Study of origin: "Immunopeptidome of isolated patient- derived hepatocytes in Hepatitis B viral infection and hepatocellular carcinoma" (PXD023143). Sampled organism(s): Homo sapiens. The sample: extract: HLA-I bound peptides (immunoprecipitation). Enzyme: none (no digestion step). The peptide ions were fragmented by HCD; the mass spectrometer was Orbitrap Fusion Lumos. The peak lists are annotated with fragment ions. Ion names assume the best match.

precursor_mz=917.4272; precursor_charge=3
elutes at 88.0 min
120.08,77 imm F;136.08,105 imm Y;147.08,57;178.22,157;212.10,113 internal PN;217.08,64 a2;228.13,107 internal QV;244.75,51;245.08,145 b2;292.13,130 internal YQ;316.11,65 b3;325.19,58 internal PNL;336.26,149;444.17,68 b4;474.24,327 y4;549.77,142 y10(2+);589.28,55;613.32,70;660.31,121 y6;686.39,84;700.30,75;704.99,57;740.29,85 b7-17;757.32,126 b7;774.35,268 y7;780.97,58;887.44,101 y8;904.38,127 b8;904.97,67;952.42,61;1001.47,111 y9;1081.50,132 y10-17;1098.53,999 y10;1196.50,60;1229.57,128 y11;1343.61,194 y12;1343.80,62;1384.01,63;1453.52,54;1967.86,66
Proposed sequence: DEAQQNAFYQVLNMPNLNADQRNG (0.99)
Modified residues: none | Precursor error: +3.0 ppm | Intensity explained: 75% | Bond coverage: 13 of 23 | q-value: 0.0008 | Source protein: Immunoglobulin G-binding protein A (spa, P38507) | Neutral mass: 2749.260 Da | Stretches of unproven order: D1-E2, Q5-A7, Y9-L12, A19-D20, Q21-G24